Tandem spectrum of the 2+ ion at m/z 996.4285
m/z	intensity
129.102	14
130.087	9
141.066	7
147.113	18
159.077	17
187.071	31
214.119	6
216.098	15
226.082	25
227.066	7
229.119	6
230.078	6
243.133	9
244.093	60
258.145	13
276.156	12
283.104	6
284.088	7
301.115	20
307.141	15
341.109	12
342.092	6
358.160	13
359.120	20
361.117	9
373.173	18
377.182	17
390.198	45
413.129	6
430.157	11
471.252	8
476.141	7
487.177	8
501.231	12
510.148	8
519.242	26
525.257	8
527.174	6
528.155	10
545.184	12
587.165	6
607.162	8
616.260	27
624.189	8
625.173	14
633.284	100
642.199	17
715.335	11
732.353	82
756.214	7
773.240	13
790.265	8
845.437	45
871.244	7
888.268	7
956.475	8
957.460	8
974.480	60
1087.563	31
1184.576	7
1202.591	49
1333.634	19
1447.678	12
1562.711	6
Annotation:
y1 +K	147.113
y2 +E	276.156
y3 +N	390.198
y4 +E	519.242
y5 +N	633.284
y6 +V	732.353
y7 +I	845.437
y8 +E	974.480
y9 +I	1087.563
y10 +D	1202.591
y11 +M	1333.634
y12 +N	1447.678
y13 +D	1562.711
b2 +GE	187.071
b3 +N	301.115
b4 +E	430.157
b5 +D	545.184
b7 +NM	790.265
y1-18	129.102
y1-17	130.087
y2-18	258.145
y3-17	373.173
y4-18	501.231
y5-17	616.260
y8-18	956.475
y8-17	957.460
y10-18	1184.576
b3-18	283.104
b3-17	284.088
b4-17	413.129
b5-18	527.174
b5-17	528.155
b6-17	642.199
b7-17	773.240
b8-17	888.268
a2	159.077
internal VN	214.119
internal EN-28	216.098
internal EN-18	226.082
internal DI	229.119
internal DN	230.078
internal IE	243.133
internal EN	244.093
internal NED-18	341.109
internal DIE	358.160
internal NED	359.120
internal DNM	361.117
internal DNMD	476.141
internal NENE	487.177
Suggested sequence: GENEDNMDIEIVNENEK
ID confidence: very high
Modified residues: none
Elemental formula: C79H126N22O36S
Calculated monoisotopic mass: 1990.8426 Da
Precursor error: -0.1 ppm
Intensity explained: 88%
Bond coverage: 15 of 16
Source protein: Surfeit locus protein 6 homolog (LOC118262390, A0A9R0EET5)
Protein positions: 39-55
Species: Spodoptera frugiperda
Neutral mass: 1990.842 Da
Stretches of unproven order: G1-E2

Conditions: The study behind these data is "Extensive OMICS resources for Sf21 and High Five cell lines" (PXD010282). Species listed for the study: Spodoptera frugiperda and Trichoplusia ni. Proteolysis was carried out with trypsin. Peaks come from MaxQuant's processed lists, in which most multiply charged fragments are given as 1+.